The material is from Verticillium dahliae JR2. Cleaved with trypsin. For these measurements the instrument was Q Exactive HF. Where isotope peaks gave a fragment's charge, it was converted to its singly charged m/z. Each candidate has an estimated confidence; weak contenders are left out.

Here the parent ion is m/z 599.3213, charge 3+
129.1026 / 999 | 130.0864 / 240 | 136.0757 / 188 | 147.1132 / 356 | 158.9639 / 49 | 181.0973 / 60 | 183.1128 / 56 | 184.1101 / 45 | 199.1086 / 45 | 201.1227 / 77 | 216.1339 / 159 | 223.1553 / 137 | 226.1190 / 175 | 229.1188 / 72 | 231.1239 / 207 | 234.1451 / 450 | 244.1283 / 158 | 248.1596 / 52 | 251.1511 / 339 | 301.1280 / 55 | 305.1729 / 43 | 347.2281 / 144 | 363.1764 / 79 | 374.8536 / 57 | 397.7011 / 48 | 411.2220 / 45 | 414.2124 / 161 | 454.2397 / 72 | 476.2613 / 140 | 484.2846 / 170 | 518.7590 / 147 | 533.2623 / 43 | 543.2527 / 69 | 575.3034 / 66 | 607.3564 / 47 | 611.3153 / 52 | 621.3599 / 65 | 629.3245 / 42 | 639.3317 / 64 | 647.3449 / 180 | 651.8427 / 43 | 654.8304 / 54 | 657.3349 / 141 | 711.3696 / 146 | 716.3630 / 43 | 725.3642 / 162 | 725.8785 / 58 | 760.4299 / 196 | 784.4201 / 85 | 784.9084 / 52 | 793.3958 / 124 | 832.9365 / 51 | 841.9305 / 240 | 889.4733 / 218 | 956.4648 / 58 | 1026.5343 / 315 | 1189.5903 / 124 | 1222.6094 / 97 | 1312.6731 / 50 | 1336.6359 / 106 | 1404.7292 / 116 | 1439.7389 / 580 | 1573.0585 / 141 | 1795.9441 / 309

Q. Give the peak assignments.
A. 129.1026 y1-H2O+ | 130.0864 y1-NH3+ | 136.0757 Imm-Y | 147.1132 y1+ | 201.1227 a2+ | 216.1339 y2-H2O+ | 223.1553 internal-HL-CO | 229.1188 b2+ | 234.1451 y2+ | 244.1283 internal-DK | 251.1511 internal-HL | 301.1280 internal-YH | 347.2281 y3+ | 414.2124 internal-HLY | 454.2397 b7++ | 476.2613 b4-H2O+ | 484.2846 y4+ | 518.7590 b8++ | 543.2527 internal-LYHE | 575.3034 b9++ | 607.3564 b5+ | 647.3449 y5+ | 651.8427 y10++ | 711.3696 y11-H2O++ | 716.3630 b11-H2O++ | 725.3642 b11++ | 760.4299 y6+ | 784.4201 y12++ | 832.9365 y13-H2O++ | 841.9305 y13++ | 889.4733 y7+ | 1026.5343 y8+ | 1189.5903 y9+ | 1312.6731 b10+ | 1439.7389 y11+ | 1795.9441 precursor+

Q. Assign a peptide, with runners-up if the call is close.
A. IDKHLYHELYHLSK [0.99]

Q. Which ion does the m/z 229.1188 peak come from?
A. m/z 229.1188, ion b2+, the first 2 residues (ID), charge 1+.

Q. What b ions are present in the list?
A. b2, b5, b7, b8, b9, b10 and b11.

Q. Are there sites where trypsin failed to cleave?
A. 1 skipped, after K3.

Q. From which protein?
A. Ribosomal protein L19 (BJF96_g989, A0A2J8CFP4), residues 129 to 142.